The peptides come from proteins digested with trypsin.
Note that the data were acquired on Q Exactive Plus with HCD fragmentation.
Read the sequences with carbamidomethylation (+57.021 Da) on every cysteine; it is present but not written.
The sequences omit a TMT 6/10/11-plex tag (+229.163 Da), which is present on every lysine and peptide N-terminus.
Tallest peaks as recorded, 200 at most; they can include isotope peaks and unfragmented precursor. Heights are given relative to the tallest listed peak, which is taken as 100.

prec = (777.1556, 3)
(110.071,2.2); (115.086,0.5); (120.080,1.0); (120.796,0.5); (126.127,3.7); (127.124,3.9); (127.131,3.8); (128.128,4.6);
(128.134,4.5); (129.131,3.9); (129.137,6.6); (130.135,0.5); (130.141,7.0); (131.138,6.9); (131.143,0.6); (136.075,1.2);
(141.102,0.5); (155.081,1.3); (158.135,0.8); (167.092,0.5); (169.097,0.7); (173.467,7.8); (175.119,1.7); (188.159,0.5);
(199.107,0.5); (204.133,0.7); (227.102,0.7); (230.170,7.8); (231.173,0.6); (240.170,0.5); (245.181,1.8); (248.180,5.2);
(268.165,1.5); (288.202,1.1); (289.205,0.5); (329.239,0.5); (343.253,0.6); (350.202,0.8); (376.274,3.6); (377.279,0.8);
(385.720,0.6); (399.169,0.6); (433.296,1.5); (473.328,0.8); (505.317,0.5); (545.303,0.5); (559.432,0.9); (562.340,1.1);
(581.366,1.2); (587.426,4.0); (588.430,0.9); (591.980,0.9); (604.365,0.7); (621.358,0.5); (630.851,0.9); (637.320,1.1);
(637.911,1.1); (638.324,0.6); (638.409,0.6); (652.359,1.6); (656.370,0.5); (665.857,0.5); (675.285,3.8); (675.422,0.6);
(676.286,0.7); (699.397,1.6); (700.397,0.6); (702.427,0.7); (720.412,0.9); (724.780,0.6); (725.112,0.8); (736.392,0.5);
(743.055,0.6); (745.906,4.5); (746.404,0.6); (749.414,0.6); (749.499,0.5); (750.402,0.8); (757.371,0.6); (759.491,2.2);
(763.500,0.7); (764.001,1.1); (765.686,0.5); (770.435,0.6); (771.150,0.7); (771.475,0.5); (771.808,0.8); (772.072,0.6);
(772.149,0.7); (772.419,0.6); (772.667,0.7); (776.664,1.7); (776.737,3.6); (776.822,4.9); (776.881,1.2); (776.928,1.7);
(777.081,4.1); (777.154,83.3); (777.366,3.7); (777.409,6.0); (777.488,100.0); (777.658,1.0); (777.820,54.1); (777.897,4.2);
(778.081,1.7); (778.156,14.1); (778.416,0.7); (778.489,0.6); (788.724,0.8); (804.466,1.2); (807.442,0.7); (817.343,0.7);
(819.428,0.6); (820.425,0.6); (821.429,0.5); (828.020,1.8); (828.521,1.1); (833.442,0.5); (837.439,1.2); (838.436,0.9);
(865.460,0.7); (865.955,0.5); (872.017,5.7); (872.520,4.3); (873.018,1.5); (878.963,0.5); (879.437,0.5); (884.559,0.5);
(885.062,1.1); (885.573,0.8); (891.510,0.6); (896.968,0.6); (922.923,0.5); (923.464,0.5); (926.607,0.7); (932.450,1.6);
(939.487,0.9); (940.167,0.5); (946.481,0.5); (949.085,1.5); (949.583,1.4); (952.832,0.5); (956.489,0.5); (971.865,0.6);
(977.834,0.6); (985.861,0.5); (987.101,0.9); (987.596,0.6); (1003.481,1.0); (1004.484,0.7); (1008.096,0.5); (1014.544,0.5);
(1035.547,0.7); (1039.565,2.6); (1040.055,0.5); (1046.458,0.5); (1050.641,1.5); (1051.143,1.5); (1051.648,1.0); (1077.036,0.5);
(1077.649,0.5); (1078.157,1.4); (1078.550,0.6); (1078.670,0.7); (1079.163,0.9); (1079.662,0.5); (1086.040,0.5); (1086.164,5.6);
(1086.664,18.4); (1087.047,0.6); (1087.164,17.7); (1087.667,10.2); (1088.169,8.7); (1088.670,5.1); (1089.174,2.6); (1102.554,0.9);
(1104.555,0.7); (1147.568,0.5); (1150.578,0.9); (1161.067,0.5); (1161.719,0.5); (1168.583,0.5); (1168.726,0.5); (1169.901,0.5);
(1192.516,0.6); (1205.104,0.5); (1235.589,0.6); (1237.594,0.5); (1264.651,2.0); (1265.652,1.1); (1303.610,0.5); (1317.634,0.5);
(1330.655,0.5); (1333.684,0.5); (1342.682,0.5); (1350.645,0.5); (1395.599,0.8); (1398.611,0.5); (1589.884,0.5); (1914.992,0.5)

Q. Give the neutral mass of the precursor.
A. By the relation M = (m/z − 1.00728) × 3, M is 2328.445 Da.

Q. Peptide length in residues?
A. 12 residues in total.

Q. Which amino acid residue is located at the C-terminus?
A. Lysine, symbol K.

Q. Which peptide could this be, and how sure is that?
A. KPLEEIKELEGK 0.99

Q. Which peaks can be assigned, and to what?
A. 126.127 is reporter; 127.124 is reporter; 127.131 is reporter; 128.128 is reporter; 128.134 is reporter; 129.131 is reporter; 129.137 is reporter; 130.135 is reporter; 130.141 is reporter; 131.138 is reporter; 131.143 is reporter; 230.170 is whole tag; 231.173 is whole tag isotope; 376.274 is y1; 377.279 is y1 isotope; 433.296 is y2; 559.432 is a1; 562.340 is y3; 581.366 is y6^2+; 587.426 is b1; 588.430 is b1 isotope; 637.911 is y7^2+; 638.409 is y7^2+ isotope; 675.422 is y4; 702.427 is y8^2+; 763.500 is b7^2+; 764.001 is b7^2+ isotope; 771.150 is precursor-18^3+; 771.475 is precursor-17^3+; 771.808 is precursor-17^3+ isotope; 772.149 is precursor-17^3+ 2nd isotope; 777.154 is precursor^3+; 777.488 is precursor^3+ isotope; 777.820 is precursor^3+ 2nd isotope; 778.156 is precursor^3+ 3rd isotope; 804.466 is y5; 828.020 is b8^2+; 828.521 is b8^2+ isotope; 872.017 is y11^2+; 872.520 is y11^2+ isotope; 873.018 is y11^2+ 2nd isotope; 884.559 is b9^2+; 926.607 is b4; 949.085 is b10^2+; 949.583 is b10^2+ isotope; 1161.719 is y6; 1168.726 is b6

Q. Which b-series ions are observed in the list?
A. b1, b4, b6, b7, b8, b9 and b10.

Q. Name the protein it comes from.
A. Reductase-like protein (CTHT_0041900, G0SAD6, Chaetomium thermophilum), residues 250 to 261.